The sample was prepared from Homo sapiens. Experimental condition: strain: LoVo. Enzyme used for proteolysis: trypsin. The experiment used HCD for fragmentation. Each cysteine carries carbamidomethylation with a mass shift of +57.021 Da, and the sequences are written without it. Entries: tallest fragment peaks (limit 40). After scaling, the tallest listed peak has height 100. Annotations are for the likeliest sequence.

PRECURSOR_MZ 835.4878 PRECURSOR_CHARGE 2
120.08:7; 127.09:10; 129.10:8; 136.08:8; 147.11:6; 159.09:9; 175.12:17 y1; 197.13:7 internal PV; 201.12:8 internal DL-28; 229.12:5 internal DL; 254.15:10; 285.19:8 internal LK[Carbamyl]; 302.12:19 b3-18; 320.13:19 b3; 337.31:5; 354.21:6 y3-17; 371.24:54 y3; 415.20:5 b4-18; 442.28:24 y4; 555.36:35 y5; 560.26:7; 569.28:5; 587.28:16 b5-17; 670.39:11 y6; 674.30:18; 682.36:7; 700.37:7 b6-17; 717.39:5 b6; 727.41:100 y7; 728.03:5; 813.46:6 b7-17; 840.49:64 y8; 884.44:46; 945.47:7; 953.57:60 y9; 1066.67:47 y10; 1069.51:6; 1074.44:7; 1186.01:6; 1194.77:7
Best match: STMLK[Carbamyl]LLLGDLAPVR, 0.50; or [Carbamyl]-STMLKLLLGDLAPVR, 0.50
Source protein: ATP-binding cassette sub-family F member 3 (ABCF3, Q9NUQ8); Protein positions: 532-546; Protein's organism: Homo sapiens; Observed mass: 1668.961 Da